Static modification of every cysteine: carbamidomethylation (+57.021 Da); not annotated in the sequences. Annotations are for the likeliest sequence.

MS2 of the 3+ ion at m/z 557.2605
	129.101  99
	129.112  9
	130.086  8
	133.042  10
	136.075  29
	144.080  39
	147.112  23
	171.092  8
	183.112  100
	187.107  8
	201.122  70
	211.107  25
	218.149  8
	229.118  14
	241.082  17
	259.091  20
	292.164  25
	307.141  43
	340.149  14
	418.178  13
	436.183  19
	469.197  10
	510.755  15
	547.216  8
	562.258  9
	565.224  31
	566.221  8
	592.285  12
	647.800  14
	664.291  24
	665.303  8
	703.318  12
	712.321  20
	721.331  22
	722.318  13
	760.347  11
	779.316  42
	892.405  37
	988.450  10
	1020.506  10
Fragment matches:
mz,ion
147.11,y1 +K
307.14,y2 +C
436.18,y3 +E
565.22,y4 +E
664.29,y5 +V
779.32,y6 +D
892.41,y7 +I
1020.51,y8 +K
510.76,y8^2
592.29,y9^2 +Y
721.33,y11^2 +EE
229.12,b2 +EV
129.10,y1-18
130.09,y1-17
418.18,y3-18
547.22,y4-18
647.80,y10-18^2
712.32,y11-18^2
211.11,b2-18
340.15,b3-18
469.20,b4-18
760.35,b6-18
988.45,b8-18
201.12,a2
241.08,int(EE-18)
259.09,int(EE)
292.16,int(YK)
133.04,imm. C(cam)
136.08,imm. Y
Ranking:
- EVEEYKIDVEECK (prob. 0.99)
Molecular formula: C71H112N16O28S
Monoisotopic mass: 1668.7553 Da
Precursor error: +2.6 ppm
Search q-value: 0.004
Source protein: Selenoprotein F (CELE_Y76B12C.3, Q9N4C6)
Residues: 18-30
Taxon: Caenorhabditis elegans
Neutral mass: 1668.760 Da
Peptide ends: one end was not made by the enzyme

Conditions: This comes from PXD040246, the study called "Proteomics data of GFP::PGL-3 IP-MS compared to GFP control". Sample origin: Caenorhabditis elegans. Recorded for this sample: material: embryos; treatment: heat stress (26 °C); extract: GFP-Trap immunoprecipitation. The peptides result from digestion with trypsin. Fragment spectra were generated by HCD and measured on Orbitrap Exploris 480.